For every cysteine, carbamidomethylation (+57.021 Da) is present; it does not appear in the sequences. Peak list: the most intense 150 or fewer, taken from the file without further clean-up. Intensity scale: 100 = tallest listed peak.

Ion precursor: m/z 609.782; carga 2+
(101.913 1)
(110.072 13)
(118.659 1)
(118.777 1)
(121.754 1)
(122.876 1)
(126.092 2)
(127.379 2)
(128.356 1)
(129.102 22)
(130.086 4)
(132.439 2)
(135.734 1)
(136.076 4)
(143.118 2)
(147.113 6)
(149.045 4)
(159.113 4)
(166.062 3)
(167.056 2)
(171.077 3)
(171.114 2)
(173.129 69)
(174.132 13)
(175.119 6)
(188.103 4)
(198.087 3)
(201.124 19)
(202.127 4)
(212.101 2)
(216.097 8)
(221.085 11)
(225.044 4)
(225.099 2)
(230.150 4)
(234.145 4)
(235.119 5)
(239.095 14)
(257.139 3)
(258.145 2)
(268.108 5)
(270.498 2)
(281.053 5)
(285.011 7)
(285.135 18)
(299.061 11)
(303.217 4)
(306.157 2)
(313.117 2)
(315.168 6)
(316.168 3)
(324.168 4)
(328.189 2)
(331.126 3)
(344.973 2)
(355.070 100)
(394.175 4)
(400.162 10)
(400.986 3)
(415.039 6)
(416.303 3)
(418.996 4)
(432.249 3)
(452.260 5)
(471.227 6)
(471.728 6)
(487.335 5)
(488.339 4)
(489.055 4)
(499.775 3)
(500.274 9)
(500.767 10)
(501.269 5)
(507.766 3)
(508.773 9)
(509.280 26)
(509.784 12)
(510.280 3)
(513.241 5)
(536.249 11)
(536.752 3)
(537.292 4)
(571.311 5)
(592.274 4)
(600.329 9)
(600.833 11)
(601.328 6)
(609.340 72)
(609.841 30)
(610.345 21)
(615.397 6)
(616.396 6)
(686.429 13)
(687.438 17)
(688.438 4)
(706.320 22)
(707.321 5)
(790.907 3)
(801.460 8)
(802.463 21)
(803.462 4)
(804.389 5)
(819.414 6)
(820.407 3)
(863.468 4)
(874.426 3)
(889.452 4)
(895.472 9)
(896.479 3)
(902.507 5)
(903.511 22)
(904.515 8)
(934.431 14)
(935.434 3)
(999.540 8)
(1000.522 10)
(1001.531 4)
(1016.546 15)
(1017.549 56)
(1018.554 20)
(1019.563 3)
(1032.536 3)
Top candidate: FHDIPNTCSK - 90%
Modified residues: only the fixed ones; Elemental formula: C52H79N15O17S; Intensity explained: 14%; Backbone bonds with an ion: 7 of 9; Source protein: Orotidine 5'-phosphate decarboxylase (pyrF, Q9KQT7); Taxon: Vibrio cholerae
Fragment annotation:
ion	m/z
imm H	110.072
y1-18	129.102
y1-17	130.086
y1	147.113
y2	234.145
a2	257.139
b2	285.135
y3	394.175
b3	400.162
b4	513.241
y9^2+	536.249
y9^2+ isotope	536.752
y6	706.320
y6 isotope	707.321
y8	934.431
y8 isotope	935.434

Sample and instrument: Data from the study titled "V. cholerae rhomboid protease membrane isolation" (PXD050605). Material from Vibrio cholerae O1 biovar El Tor str. N16961 was analysed. Membrane fractions of Vibrio cholerae wild type, a glpG deletion mutant and an rssP insertion mutant were compared by label-free proteomics. The aim was to find proteins that need the rhomboid proteases GlpG or RssP for membrane localization. Protein digestion was performed with trypsin. What were the spectra measured on? Orbitrap Fusion Lumos.